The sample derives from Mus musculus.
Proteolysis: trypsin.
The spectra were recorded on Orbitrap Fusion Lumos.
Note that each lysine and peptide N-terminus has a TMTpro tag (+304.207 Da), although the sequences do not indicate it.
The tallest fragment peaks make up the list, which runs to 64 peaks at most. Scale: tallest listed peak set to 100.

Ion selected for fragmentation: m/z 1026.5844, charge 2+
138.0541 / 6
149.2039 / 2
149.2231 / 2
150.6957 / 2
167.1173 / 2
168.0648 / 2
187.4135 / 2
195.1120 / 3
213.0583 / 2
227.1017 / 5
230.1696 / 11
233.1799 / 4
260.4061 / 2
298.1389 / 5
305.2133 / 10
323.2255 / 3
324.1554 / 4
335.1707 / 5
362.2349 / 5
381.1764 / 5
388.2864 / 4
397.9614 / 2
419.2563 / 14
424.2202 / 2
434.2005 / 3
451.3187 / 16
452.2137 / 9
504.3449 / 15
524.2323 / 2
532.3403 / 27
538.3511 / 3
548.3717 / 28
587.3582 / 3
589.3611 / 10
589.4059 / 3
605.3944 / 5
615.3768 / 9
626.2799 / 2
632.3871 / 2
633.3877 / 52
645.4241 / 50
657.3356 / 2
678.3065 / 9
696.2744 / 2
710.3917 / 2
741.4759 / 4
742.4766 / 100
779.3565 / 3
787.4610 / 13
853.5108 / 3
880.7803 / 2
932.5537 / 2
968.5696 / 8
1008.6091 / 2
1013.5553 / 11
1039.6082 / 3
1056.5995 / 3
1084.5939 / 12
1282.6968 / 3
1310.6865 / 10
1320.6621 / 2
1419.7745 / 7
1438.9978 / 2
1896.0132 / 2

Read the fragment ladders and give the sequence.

The 2+ precursor ion, m/z 1026.5844, has neutral mass 2051.154 Da.

The y series is read from the C-terminus and starts from water plus a proton (19.018):
y1 451.3187: +432.3009 = K(+304.21)
y2 548.3717: +97.0530 = P
y3 645.4241: +97.0524 = P
y4 742.4766: +97.0525 = P
y6 968.5696: +226.0930 = a mass that would fit E + P
y7 1039.6082: +71.0386 = A
y? 1419.7745: +380.1663 = a gap, left open
MH+ - last y ion: 632.39 = a gap, left open

We read the b series from the N-terminus, starting from a proton (1.007):
b1 362.2349: +361.2276 = G with the terminal +304.21
b2 419.2563: +57.0214 = G
b3 532.3403: +113.0840 = L/I
b4 633.3877: +101.0474 = T
b6 787.4610: +154.0733 = a mass that would fit G + P
b8 1013.5553: +226.0943 = a mass that would fit E + P
b9 1084.5939: +71.0386 = A
b11 1310.6865: +226.0926 = a mass that would fit E + P

So far the sequence reads GGLT[154.0733 Da][226.0943 Da]A[226.0926 Da]PPPK, with masses in place of the unread parts. L is written for L/I.

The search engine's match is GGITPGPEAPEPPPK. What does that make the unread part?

The gap of 154.0733 is PG, calculated 154.074.
The gap of 226.0943 is PE, calculated 226.095.
The gap of 226.0926 is PE, calculated 226.095.
Peptide mass: 2051.155 Da (calculated).

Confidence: 99%
Ion assignments: {"167.12": "internal PP-28", "195.11": "internal PP", "227.10": "internal PE", "298.14": "internal PEA", "305.21": "cleaved tag", "324.16": "internal PEP", "362.23": "b1", "381.18": "internal PGPE", "419.26": "b2", "451.32": "y1", "452.21": "internal PGPEA", "504.34": "a3", "524.23": "internal PEAPE", "532.34": "b3", "548.37": "y2", "605.39": "a4", "615.38": "b4-18", "633.39": "b4", "645.42": "y3", "710.39": "y11^2", "742.48": "y4", "787.46": "b6", "853.51": "y5-18", "968.57": "y6", "1013.56": "b8", "1039.61": "y7", "1056.60": "a9", "1084.59": "b9", "1282.70": "a11", "1310.69": "b11", "1419.77": "y11"}